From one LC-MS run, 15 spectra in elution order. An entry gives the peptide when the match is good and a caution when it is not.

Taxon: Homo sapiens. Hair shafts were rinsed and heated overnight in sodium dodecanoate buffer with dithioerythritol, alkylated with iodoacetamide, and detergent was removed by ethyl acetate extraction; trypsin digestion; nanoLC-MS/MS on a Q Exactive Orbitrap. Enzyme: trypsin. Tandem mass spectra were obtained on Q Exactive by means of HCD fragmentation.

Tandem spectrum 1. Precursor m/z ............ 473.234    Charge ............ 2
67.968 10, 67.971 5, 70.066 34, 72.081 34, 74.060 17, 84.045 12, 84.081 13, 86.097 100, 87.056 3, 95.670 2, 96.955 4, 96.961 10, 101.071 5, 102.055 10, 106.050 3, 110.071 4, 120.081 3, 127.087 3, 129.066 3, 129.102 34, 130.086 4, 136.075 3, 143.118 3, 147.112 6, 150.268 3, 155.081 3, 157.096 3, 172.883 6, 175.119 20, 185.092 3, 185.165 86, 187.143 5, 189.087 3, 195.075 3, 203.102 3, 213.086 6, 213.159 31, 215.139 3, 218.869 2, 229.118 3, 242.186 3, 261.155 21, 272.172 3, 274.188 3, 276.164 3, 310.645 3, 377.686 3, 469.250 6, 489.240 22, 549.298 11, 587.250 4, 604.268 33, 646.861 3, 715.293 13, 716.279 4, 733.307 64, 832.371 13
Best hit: IVEN(+0.98)GQER (prob. 99%)
Formula: C38H64N12O16 | Bonds covered: 5 of 7 | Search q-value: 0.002 | Observed mass: 944.453 Da | Order not fixed by the main ion series: G5-E7
Fragment assignments: imm. V 72.081, imm. E-H2O 84.045, imm. L/I 86.097, imm. Q 101.071, imm. E 102.055, y1 175.119, a2 185.165, b2 213.159, int VE 229.118, y4 489.240, y5-NH3 587.250, y5 604.268, y6-H2O 715.293, y6-NH3 716.279, y6 733.307, y7 832.371

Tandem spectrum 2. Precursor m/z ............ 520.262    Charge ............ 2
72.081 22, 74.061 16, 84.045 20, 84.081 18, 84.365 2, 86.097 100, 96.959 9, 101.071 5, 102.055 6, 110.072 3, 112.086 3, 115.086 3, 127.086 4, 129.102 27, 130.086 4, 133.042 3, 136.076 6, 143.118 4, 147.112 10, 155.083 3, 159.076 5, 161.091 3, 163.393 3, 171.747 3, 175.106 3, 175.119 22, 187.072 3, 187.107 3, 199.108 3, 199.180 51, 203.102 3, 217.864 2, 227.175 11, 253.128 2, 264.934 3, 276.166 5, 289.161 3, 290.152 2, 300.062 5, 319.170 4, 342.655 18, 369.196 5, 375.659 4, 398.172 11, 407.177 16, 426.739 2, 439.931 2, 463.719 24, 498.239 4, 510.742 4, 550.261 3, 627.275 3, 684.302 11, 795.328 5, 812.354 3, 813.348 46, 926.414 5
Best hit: LLEGEEH(+57.02)R (prob. 75%); else none of these (prob. 25%)
Observed mass: 1038.509 Da
Fragment assignments: imm. E-H2O 84.045, imm. L/I 86.097, imm. E 102.055, imm. H 110.072, imm. R-NH3 112.086, int EG-CO 159.076, y1 175.119, int EG 187.072, a2 199.180, b2 227.175, y5^2 342.655, y2 369.196, y6-H2O^2 398.172, y6^2 407.177, y7^2 463.719, y3 498.239, y4 627.275, y5 684.302, y6-H2O 795.328, y6 813.348

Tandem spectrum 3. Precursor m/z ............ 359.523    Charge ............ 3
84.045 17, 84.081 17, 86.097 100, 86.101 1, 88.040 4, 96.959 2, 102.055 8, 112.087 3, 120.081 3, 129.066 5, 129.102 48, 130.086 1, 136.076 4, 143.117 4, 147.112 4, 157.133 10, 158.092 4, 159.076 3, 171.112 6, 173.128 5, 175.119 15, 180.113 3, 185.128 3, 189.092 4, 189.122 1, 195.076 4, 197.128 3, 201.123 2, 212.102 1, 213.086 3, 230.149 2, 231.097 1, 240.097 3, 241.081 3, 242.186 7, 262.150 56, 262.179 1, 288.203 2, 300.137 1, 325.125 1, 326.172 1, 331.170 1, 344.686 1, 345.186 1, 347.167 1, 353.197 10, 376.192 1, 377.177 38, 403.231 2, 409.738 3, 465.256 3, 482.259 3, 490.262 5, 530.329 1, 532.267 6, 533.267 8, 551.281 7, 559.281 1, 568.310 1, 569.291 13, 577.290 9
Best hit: EQ(+0.98)IKSLN(+0.98)SR (prob. 98%)
Formula: C44H77N13O18 | Bonds covered: 7 of 8 | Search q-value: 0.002 | Observed mass: 1075.547 Da | Order not fixed by the main ion series: E1-Q2
Fragment assignments: imm. E-H2O 84.045, imm. K-NH3 84.081, imm. L/I 86.097, a1 102.055, imm. R-NH3 112.087, y1-NH3 158.092, int SL-CO 173.128, y1 175.119, y3^2 189.092, int SL 201.123, a2 231.097, b2-H2O 241.081, int IK 242.186, y2 262.150, y6-NH3^2 344.686, y6^2 353.197, y3 377.177, y7^2 409.738, y8-H2O^2 465.256, b4-H2O 482.259, y4 490.262, y5-H2O 559.281, b5-H2O 569.291, y5 577.290

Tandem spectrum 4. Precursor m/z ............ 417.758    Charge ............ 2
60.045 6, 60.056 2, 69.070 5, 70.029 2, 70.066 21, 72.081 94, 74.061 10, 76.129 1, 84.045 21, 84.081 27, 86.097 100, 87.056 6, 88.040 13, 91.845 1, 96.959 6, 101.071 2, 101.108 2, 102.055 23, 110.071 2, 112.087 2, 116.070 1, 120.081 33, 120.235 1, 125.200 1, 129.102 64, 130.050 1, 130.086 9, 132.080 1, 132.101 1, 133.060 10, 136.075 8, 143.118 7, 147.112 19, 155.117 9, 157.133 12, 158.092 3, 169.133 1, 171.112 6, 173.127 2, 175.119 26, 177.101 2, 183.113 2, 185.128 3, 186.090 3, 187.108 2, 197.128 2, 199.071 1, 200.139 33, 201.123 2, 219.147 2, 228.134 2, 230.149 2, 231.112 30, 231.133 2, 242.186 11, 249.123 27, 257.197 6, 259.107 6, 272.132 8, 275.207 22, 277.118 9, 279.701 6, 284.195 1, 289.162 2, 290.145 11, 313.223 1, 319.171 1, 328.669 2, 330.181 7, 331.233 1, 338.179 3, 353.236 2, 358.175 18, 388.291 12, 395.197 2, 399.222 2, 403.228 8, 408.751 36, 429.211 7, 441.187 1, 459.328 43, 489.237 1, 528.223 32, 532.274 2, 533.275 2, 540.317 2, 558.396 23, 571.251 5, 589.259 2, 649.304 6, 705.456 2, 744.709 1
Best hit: EFVALKK (prob. 99%)
Formula: C40H67N9O10 | Bonds covered: 6 of 6 | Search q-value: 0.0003 | Observed mass: 833.501 Da | Order not fixed by the main ion series: none
Fragment assignments: imm. V 72.081, imm. E-H2O 84.045, imm. K-NH3 84.081, imm. L/I 86.097, imm. K 101.108, a1 102.055, imm. F 120.081, y1-H2O 129.102, y1-NH3 130.086, int VA-CO 143.118, y1 147.112, int AL-CO 157.133, int VA 171.112, int AL 185.128, int LK 242.186, a2 249.123, y2-H2O 257.197, b2-H2O 259.107, y2 275.207, b2 277.118, y5^2 279.701, int VAL 284.195, int ALK 313.223, y6^2 353.236, b3-H2O 358.175, y3 388.291, prec-H2O^2 408.751, b4-H2O 429.211, y4 459.328, y5 558.396

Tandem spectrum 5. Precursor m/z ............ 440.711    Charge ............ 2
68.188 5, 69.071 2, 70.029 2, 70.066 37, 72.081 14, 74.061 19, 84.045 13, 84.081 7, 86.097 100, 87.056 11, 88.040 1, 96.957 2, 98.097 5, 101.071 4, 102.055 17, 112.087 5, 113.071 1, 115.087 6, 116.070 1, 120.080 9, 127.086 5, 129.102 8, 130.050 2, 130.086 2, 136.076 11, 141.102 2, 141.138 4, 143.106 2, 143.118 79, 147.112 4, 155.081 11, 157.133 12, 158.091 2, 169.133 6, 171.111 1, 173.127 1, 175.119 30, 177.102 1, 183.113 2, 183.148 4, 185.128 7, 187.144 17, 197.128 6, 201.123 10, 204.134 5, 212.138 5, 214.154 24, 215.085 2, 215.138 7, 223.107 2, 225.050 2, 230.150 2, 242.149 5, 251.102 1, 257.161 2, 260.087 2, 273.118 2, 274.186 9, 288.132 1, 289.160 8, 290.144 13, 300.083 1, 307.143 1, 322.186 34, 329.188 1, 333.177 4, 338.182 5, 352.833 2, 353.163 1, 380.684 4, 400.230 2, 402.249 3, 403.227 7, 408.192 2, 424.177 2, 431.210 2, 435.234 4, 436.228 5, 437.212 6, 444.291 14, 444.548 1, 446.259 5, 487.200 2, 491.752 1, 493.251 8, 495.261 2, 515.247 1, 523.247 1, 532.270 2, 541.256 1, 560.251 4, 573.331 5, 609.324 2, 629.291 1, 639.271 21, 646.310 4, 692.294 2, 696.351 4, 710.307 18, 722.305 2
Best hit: (+57.02)-LASDDFR (prob. 85%); else none of these (prob. 15%)
Formula: C37H57N11O14 | Bonds covered: 5 of 6 | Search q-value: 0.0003 | Observed mass: 879.407 Da | Order not fixed by the main ion series: S3-D4
Fragment assignments: imm. L/I 86.097, imm. D 88.040, imm. R-NH3 112.087, imm. F 120.080, a1 143.118, y1-NH3 158.091, b1 171.111, y1 175.119, a2 214.154, b2 242.149, y2 322.186, y3 437.212, y5 639.271, y6-H2O 692.294, y6 710.307

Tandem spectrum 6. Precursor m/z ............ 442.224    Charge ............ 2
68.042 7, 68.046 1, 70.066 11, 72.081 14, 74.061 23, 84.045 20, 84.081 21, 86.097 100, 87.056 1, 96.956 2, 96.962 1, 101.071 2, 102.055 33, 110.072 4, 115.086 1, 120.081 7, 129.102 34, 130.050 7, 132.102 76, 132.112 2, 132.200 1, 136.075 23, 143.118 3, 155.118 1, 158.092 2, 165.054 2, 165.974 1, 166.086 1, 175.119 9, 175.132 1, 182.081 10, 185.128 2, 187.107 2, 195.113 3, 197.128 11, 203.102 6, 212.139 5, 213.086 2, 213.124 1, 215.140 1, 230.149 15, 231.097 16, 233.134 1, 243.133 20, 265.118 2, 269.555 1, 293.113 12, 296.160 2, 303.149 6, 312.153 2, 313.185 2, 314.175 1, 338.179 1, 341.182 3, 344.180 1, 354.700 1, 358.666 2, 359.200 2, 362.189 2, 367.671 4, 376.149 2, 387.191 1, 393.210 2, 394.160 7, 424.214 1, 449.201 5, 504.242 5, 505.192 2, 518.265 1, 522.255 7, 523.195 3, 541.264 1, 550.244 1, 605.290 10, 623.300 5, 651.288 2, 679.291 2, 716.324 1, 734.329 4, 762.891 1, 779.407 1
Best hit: TKYETEL (prob. 90%)
Formula: C39H62N8O15 | Bonds covered: 5 of 6 | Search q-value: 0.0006 | Observed mass: 882.433 Da | Order not fixed by the main ion series: T1-K2
Fragment assignments: a1 74.061, imm. E-H2O 84.045, imm. K-NH3 84.081, imm. L/I 86.097, imm. E 102.055, y1 132.102, imm. Y 136.075, int ET-CO 203.102, b2-H2O 212.139, int ET-H2O 213.086, b2-NH3 213.124, b2 230.149, int ET 231.097, y2-H2O 243.133, int YE-CO 265.118, int YE 293.113, b5-H2O^2 303.149, b5^2 312.153, y3-H2O 344.180, y3 362.189, b6-H2O^2 367.671, int YET-H2O 376.149, b3 393.210, int YET 394.160, b4-H2O 504.242, b4 522.255, b5-H2O 605.290, b5 623.300, b6-H2O 734.329

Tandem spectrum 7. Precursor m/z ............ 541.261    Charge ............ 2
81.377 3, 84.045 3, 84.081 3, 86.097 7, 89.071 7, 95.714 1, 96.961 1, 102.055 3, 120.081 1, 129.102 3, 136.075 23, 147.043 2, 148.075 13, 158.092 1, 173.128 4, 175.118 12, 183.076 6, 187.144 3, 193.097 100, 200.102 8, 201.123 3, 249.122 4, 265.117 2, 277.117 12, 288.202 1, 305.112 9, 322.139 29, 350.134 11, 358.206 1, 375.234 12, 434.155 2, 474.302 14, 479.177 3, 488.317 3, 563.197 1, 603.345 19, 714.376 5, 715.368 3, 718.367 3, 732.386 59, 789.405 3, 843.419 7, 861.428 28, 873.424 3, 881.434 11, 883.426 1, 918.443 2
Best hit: (+57.02)-YEEEVSLR (prob. 70%); else none of these (prob. 30%)
Observed mass: 1080.507 Da
Fragment assignments: imm. E-H2O 84.045, imm. L/I 86.097, imm. E 102.055, imm. Y 136.075, y1-NH3 158.092, int SL-CO 173.128, y1 175.118, a1 193.097, int SL 201.123, y2 288.202, a2 322.139, b2 350.134, y3-NH3 358.206, y3 375.234, y4 474.302, b3 479.177, y5 603.345, y6-H2O 714.376, y6 732.386, y7-H2O 843.419, y7 861.428

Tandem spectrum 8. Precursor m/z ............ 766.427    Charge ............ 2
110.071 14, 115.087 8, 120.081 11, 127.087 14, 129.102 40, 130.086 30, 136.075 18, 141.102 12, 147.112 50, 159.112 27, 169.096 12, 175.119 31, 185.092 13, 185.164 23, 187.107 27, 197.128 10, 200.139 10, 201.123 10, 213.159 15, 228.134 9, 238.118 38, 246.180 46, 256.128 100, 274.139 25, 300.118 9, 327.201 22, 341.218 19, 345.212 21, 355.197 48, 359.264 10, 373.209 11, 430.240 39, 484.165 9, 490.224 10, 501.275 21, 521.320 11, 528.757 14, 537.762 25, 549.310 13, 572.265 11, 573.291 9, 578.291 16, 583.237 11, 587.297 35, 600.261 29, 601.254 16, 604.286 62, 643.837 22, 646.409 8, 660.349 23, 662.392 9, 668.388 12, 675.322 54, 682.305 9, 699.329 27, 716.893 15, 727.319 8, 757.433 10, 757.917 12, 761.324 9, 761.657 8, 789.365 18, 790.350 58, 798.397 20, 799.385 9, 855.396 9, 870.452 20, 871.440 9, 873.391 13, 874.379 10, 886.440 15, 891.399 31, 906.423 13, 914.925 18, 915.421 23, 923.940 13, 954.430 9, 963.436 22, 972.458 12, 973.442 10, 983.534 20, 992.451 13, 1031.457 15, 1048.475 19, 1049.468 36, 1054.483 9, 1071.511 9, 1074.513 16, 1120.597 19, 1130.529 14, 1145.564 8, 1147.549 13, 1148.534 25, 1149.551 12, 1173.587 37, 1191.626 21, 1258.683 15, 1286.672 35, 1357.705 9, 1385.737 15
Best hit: VLQAHISDTSVIVK with a sodium ion in place of a proton (+21.982 Da); the site is not settled (prob. 90%)
Protein match: Keratin, type II cuticular Hb5 (KRT85, P78386) | Organism: Homo sapiens | Observed mass: 1530.839 Da
Fragment assignments: imm. H 110.071, y1-H2O 129.102, y1-NH3 130.086, y1 147.112, a2 185.164, b2 213.159, y2 246.180, b3 341.218, y3 359.264, a5 521.320, b10-H2O^2 528.757, b10^2 537.762, b5 549.310, b11-H2O^2 578.291, b11^2 587.297, b12^2 643.837, y6 646.409, y12^2 660.349, b6 662.392, y13^2 716.893, prec-NH3^2 757.917, y8 870.452, b8 886.440, y9 983.534, b10 1074.513, y10 1120.597, b11 1173.587, y11 1191.626, b12 1286.672, b13 1385.737

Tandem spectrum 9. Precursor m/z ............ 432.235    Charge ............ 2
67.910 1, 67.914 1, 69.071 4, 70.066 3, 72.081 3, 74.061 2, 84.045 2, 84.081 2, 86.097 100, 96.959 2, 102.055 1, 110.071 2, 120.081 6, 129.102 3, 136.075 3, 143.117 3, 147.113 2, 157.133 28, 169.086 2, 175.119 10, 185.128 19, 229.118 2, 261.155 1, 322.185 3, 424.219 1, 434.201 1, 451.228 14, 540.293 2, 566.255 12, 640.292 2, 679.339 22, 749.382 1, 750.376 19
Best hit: IALDFQ(+0.98)R (prob. 95%)
Formula: C39H62N10O12 | Bonds covered: 5 of 6 | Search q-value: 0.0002 | Protein match: Galectin-3 (LGALS3, P17931) | Organism: Homo sapiens | Observed mass: 862.455 Da | Order not fixed by the main ion series: F5-Q6
Fragment assignments: imm. L/I 86.097, imm. F 120.081, a2 157.133, y1 175.119, b2 185.128, int LD 229.118, y3-NH3 434.201, y3 451.228, y4 566.255, y5 679.339, y6 750.376

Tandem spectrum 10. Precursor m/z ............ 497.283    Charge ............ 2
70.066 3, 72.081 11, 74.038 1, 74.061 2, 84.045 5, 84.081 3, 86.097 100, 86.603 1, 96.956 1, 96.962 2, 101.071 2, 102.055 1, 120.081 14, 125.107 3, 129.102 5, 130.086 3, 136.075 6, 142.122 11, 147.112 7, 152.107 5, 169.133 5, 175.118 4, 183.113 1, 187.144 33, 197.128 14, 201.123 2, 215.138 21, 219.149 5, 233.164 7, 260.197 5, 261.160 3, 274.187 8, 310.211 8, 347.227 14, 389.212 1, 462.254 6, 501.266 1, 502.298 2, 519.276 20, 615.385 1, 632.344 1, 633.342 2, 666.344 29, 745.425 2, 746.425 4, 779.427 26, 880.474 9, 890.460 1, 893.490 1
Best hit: LTLFGN(+0.98)SLK (prob. 99%)
Formula: C46H76N10O14 | Bonds covered: 8 of 8 | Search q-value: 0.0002 | Protein match: Leucine-rich repeat-containing protein 15 (LRRC15, Q8TF66) | Organism: Homo sapiens | Observed mass: 992.551 Da | Order not fixed by the main ion series: none
Fragment assignments: imm. T 74.061, imm. K-NH3 84.081, imm. L/I 86.097, imm. F 120.081, y1-H2O 129.102, y1-NH3 130.086, y1 147.112, int SL-H2O 183.113, a2 187.144, b2-H2O 197.128, int SL 201.123, b2 215.138, int LF-CO 233.164, y2 260.197, int LF 261.160, b3-H2O 310.211, y3 347.227, y4 462.254, y5-H2O 501.266, y5 519.276, y6 666.344, y7 779.427, y8 880.474

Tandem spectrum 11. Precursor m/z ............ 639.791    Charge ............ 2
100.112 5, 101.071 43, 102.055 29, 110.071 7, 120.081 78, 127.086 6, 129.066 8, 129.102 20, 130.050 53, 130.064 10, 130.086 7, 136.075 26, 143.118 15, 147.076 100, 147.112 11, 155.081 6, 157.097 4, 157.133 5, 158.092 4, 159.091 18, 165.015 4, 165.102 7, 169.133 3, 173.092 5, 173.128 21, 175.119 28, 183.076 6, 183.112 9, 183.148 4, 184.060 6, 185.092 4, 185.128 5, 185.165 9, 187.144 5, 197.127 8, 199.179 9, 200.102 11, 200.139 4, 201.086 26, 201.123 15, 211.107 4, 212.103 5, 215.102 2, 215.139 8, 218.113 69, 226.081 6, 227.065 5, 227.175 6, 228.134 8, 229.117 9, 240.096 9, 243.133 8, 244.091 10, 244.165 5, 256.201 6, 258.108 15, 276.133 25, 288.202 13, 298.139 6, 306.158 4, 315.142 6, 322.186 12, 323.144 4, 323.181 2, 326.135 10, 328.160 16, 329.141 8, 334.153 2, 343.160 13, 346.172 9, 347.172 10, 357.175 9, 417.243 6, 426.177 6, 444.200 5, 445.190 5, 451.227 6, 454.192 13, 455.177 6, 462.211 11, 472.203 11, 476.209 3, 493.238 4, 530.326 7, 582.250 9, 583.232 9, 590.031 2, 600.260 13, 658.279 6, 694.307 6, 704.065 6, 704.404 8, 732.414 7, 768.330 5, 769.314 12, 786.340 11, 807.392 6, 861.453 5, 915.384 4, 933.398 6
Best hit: QDVEQWFQAQ (prob. 99%)
Formula: C57H79N15O19 | Bonds covered: 8 of 9 | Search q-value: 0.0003 | Observed mass: 1277.567 Da | Order not fixed by the main ion series: Q1-D2
Fragment assignments: a1 101.071, imm. E 102.055, imm. F 120.081, y1-H2O 129.066, y1-NH3 130.050, y1 147.076, imm. W 159.091, y2-H2O 200.102, y2-NH3 201.086, int VE-CO 201.123, int VE-H2O 211.107, int DV 215.102, y2 218.113, b2-H2O 226.081, b2-NH3 227.065, int VE 229.117, int EQ-H2O 240.096, b2 244.091, int EQ 258.108, int FQ 276.133, int WF-CO 306.158, int QW 315.142, b3-NH3 326.135, y3-H2O 328.160, y3-NH3 329.141, int WF 334.153, b3 343.160, y3 346.172, int FQA 347.172, int VEQ 357.175, b4-H2O 454.192, b4-NH3 455.177, int QWF 462.211, b4 472.203, y4-NH3 476.209, y4 493.238, b5-H2O 582.250, b5-NH3 583.232, b5 600.260, b6-H2O 768.330, b6-NH3 769.314, b6 786.340

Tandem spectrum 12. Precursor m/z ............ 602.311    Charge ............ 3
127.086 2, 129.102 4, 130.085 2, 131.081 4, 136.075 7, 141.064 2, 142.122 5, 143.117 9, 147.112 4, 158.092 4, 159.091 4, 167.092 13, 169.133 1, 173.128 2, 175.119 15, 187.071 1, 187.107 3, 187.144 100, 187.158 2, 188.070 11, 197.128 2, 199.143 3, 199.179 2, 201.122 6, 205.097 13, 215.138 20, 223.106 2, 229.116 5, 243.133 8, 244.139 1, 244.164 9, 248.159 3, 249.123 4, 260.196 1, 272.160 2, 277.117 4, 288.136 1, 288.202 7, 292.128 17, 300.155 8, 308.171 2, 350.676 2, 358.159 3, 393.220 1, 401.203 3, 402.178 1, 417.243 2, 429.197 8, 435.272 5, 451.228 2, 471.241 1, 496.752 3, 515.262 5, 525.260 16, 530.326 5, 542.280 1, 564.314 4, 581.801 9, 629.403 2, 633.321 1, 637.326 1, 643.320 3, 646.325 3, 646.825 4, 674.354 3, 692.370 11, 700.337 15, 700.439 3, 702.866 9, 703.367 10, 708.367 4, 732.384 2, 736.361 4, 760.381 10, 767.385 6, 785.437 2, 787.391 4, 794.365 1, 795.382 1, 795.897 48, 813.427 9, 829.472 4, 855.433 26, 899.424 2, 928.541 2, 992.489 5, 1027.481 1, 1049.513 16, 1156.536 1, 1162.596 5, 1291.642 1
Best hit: unassigned
Observed mass: 1803.911 Da

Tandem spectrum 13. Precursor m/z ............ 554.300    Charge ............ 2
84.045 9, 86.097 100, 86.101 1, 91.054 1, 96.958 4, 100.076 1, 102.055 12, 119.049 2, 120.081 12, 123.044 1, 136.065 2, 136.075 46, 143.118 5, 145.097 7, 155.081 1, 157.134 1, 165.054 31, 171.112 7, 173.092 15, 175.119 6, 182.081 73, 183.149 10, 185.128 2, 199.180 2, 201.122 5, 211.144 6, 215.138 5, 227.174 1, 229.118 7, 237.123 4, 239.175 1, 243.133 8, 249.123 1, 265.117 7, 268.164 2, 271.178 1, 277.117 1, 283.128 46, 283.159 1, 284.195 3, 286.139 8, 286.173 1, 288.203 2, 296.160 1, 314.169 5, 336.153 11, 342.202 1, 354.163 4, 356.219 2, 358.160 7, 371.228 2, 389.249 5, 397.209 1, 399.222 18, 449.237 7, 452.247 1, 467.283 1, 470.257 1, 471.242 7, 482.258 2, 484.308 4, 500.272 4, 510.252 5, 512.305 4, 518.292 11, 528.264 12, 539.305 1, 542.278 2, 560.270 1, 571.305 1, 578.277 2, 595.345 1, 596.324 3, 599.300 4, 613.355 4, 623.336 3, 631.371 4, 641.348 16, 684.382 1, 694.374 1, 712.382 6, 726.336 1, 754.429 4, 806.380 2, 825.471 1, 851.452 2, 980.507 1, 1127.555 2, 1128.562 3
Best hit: LGLDIEIATY (prob. 99%)
Formula: C51H82N10O17 | Bonds covered: 8 of 9 | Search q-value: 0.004 | Observed mass: 1106.585 Da | Order not fixed by the main ion series: L1-G2
Fragment assignments: imm. E-H2O 84.045, imm. L/I 86.097, imm. E 102.055, imm. Y 136.075, a2 143.118, int AT-CO 145.097, int AT-H2O 155.081, int IA-CO 157.134, b2 171.112, int AT 173.092, y1 182.081, int IA 185.128, int LD-CO 201.122, int IE-CO 215.138, int LD 229.118, int IE 243.133, y2-H2O 265.117, int IAT-H2O 268.164, y2 283.128, b3 284.195, int GLD 286.139, int IAT 286.173, int EIA-H2O 296.160, int EIA 314.169, y3-H2O 336.153, int LDI 342.202, y3 354.163, int IEI 356.219, int DIE 358.160, a4 371.228, b4 399.222, y4-H2O 449.237, int LDIE 471.242, a5 484.308, b5 512.305, y5-H2O 578.277, a6 613.355, b6-H2O 623.336, b6 641.348, b7 754.429, b8 825.471

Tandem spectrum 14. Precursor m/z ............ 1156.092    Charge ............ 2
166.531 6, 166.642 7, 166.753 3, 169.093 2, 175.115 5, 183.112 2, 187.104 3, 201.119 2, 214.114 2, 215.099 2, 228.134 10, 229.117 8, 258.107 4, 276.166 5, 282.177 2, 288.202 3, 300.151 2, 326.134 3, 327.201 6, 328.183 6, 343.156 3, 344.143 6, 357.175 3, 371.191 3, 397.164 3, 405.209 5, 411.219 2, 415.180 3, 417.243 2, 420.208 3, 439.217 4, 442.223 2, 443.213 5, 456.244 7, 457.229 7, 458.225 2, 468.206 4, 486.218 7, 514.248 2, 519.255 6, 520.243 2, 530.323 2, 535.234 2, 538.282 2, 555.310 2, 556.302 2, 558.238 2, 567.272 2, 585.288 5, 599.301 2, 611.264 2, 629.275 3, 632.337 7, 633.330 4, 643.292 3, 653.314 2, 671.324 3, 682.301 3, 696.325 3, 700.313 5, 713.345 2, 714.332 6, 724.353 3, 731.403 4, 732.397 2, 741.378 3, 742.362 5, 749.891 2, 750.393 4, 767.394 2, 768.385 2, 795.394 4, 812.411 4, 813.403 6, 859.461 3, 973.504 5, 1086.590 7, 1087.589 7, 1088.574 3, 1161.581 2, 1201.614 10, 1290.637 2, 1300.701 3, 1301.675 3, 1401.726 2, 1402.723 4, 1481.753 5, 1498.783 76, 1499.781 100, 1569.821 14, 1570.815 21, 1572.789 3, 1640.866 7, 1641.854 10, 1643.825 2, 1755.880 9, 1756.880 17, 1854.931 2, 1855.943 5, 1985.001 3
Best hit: LN(+0.98)VEVDAAPTVDLNQVLNETR (prob. 65%); else none of these (prob. 35%)
Observed mass: 2310.169 Da
Fragment assignments: b2 229.117, int DAA 258.107, y2 276.166, int N(+0.98)VE-H2O 326.134, int VLN 327.201, b3 328.183, int N(+0.98)VE 344.143, int LNE 357.175, y3 405.209, int EVDA 415.180, b4-H2O 439.217, int N(+0.98)VEV 443.213, int VLNE 456.244, b4 457.229, int LNET 458.225, y4 519.255, b5-H2O 538.282, b5 556.302, y5 632.337, b6-H2O 653.314, b6 671.324, b7-H2O 724.353, y6 731.403, y13-NH3^2 741.378, b7 742.362, y13^2 749.891, y13^2 13C 750.393, b8-H2O 795.394, y15-NH3^2 812.411, b8 813.403, y7 859.461, y8 973.504, y9 1086.590, y9 13C 1087.589, y10 1201.614, y12 1401.726, y12 13C 1402.723, y13-NH3 1481.753, y13 1498.783, y13 13C 1499.781, y14 1569.821, y14 13C 1570.815, y15 1640.866, y16 1755.880, y16 13C 1756.880, y17 1854.931, y17 13C 1855.943

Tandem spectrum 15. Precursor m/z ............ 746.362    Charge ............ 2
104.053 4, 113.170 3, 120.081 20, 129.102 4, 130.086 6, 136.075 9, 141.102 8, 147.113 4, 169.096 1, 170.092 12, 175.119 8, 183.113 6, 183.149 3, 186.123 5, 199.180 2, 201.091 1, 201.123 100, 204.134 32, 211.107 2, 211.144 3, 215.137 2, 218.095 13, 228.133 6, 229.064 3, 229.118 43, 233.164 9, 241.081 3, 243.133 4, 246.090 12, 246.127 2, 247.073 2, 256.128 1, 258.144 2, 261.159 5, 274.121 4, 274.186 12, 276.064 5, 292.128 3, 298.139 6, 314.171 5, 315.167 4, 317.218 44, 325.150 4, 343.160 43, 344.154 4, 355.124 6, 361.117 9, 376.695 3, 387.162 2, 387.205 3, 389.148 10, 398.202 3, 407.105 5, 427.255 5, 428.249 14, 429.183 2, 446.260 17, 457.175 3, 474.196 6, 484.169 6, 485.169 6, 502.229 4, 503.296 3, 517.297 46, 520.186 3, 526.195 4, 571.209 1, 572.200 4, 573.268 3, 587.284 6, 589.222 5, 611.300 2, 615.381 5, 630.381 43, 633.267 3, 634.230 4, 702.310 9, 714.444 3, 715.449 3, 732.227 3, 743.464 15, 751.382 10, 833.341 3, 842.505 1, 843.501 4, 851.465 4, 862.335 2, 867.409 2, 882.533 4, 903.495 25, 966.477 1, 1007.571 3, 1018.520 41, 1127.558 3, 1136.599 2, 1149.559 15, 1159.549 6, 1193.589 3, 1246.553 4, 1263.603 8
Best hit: DLNMDC(+57.02)IIAEIK(+57.02) (prob. 40%); else DLNMDC(+57.02)IIAE(+57.02)IK (prob. 15%); else none of these (prob. 45%)
Observed mass: 1490.709 Da
Fragment assignments, taking the likeliest candidate: imm. M 104.053, y1-H2O 186.123, a2 201.123, y1 204.134, b2-H2O 211.107, int EI-CO 215.137, int NM-CO 218.095, int LN 228.133, b2 229.118, int EI 243.133, int NM 246.090, int C(+57.02)I-CO 246.127, int MD 247.073, int C(+57.02)I 274.121, int DC(+57.02) 276.064, int IAE 314.171, a3 315.167, y2 317.218, b3-H2O 325.150, b3 343.160, int NMD 361.117, int C(+57.02)II 387.205, int DC(+57.02)I 389.148, int MDC(+57.02) 407.105, int IIAE 427.255, y3-H2O 428.249, y3 446.260, b4-NH3 457.175, b4 474.196, int DC(+57.02)II 502.229, y4 517.297, int MDC(+57.02)I 520.186, b5-NH3 572.200, b5 589.222, y5 630.381, b6-NH3 732.227, y6 743.464, b7 862.335, y7 903.495, y8 1018.520, y9 1149.559, y10 1263.603